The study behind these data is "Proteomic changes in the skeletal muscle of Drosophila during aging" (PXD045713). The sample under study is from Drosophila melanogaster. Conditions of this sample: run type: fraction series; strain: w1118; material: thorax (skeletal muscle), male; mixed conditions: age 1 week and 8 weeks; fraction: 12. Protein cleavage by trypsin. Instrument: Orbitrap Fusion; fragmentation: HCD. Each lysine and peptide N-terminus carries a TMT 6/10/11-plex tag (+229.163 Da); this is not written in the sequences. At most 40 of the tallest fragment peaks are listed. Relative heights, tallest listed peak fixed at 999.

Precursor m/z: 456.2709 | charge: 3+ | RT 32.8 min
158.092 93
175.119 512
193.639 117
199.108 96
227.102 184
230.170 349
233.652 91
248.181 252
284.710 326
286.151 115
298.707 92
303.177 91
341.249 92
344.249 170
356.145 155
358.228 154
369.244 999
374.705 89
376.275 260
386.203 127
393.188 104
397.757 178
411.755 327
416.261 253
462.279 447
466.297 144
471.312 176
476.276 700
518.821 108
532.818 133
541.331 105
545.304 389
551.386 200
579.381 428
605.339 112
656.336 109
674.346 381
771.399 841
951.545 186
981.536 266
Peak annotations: 175.119 = y1 +R, 303.177 = y2 +Q, 416.261 = y3 +L, 545.304 = y4 +E, 674.346 = y5 +E, 771.399 = y6 +P, 386.203 = y6++, 981.536 = y8 +PL, 193.639 = b1++ +R, 298.707 = b3++ +PL, 411.755 = b5++ +PE, 951.545 = b6 +E, 476.276 = b6++, 532.818 = b7++ +L, 158.092 = y1-NH3, 286.151 = y2-NH3, 656.336 = y5-H2O, 466.297 = b2-NH3, 233.652 = b2-NH3++, 579.381 = b3-NH3, 199.108 = internal PE-CO, 227.102 = internal PE, 356.145 = internal PEE, 230.170 = whole tag
Proposed sequence: RPLPEELQR (99%)
Modified residues: only the fixed ones | Molecular formula: C57[13C]4H104N17[15N]O17 | Protein match: Rabconnectin-3B, isoform A (Rbcn-3B, Q9W543) | Location: 897-905 | Residues whose order the peaks leave open: P2-L3